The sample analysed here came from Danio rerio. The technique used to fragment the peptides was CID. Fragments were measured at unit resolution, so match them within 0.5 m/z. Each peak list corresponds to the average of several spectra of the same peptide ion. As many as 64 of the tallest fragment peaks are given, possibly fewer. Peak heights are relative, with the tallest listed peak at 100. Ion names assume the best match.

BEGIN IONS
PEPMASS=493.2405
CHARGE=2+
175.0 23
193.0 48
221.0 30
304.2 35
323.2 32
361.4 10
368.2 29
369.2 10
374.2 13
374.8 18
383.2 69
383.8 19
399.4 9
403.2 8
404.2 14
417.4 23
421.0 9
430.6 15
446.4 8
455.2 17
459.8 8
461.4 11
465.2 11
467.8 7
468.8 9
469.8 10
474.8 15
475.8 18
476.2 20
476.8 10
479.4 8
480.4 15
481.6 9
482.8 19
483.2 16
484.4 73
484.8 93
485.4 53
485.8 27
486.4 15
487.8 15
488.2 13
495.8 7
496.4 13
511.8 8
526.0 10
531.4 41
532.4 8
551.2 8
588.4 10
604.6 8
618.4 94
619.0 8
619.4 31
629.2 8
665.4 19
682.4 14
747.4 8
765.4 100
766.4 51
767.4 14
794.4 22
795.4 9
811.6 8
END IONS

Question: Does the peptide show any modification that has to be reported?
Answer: None.

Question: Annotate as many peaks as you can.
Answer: y2 +ER (304.2), y3 +L (417.4), y4 +N (531.4), y5 +S (618.4), y6 +F (765.4), y6++ (383.2), b2 +GY (221.0), b3 +F (368.2), b4 +S (455.2), b6 +NL (682.4), y6-H2O (747.4), b5-H2O (551.2), b7-NH3 (794.4), a2 (193.0), p-H2O++ (484.4), b3 M+1 (369.2), y4 M+1 (532.4), y6 M+1 (766.4), b7-NH3 M+1 (795.4)

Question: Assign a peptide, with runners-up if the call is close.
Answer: {"GYFSNLER": 0.99}

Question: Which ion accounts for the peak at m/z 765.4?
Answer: At m/z 765.4: y6, corresponding to the last 6 residues (FSNLER), charge 1+.

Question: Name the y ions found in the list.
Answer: y2, y3, y4, y5 and y6.